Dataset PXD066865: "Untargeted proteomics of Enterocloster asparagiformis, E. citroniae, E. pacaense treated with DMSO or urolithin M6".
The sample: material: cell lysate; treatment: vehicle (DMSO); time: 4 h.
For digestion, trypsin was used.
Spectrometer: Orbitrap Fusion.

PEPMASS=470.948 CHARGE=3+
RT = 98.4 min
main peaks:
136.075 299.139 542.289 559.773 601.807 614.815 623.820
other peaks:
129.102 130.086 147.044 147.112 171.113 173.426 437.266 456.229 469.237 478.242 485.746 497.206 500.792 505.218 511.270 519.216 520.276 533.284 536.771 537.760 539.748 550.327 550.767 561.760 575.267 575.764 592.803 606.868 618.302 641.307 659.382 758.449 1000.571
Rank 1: TPLVELVNLEKR (prob. 90%)
Modified residues: none | Formula: C63H111N17O19 | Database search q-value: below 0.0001 | Stretches of unproven order: E5-L6, N8-R12
Peak assignments:
  659.382 y5
  758.449 y6
  1000.571 y8
  500.792 y8++
  550.327 y9++
  606.868 y10++
  437.266 y11+++
  171.113 a2